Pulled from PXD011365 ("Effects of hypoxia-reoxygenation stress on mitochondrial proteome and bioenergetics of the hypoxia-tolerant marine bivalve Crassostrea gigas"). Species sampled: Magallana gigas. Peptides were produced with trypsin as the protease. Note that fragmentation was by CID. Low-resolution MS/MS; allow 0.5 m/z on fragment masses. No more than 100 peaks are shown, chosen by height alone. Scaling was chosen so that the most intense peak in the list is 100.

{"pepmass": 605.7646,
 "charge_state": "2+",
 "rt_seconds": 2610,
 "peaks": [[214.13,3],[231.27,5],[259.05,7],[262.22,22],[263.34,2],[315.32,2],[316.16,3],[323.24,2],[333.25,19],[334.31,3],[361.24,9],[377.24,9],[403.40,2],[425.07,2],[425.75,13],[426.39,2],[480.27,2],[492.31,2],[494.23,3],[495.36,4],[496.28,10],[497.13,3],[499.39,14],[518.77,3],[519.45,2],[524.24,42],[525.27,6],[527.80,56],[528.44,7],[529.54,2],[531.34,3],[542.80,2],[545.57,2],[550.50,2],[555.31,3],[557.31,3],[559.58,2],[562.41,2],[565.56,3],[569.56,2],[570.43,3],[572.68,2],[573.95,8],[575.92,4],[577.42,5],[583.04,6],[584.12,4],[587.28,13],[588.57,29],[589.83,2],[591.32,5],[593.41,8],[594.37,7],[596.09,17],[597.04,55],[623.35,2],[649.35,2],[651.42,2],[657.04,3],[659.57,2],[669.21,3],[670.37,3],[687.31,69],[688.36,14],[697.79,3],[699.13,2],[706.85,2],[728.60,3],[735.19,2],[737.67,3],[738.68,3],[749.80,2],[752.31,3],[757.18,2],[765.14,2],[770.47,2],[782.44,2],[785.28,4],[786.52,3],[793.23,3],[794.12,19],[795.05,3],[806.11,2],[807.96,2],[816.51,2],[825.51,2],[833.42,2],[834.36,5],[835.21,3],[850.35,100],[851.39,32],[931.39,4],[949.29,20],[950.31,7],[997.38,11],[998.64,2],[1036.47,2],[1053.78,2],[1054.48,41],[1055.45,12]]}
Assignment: GVGFYYM[+15.9949]DSR
Chance of being right: 0.99
Runners-up: none close
Modified residues: oxidation on M7 | Elemental formula: C54H75N13O17S | Theoretical neutral mass: 1209.5125 Da | Precursor error: +1.8 ppm | Share of listed intensity explained: 66% | Bond coverage: 6 of 9 | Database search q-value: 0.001 | Order not fixed by the main ion series: G1-V2, Y6-M7, S9-R10
Identified fragments: 214.13 = b3, 262.22 = y2, 333.25 = a4, 361.24 = b4, 377.24 = y3, 425.75 = y6++, 496.28 = a5, 499.39 = y7++, 524.24 = y4 or b5, 527.80 = y8++, 597.04 = precursor-H2O++, 687.31 = y5, 688.36 = y5 isotope, 833.42 = y6-NH3, 834.36 = b7, 835.21 = b7 isotope, 850.35 = y6, 851.39 = y6 isotope, 931.39 = b8-H2O, 949.29 = b8, 950.31 = b8 isotope, 997.38 = y7, 1054.48 = y8, 1055.45 = y8 isotope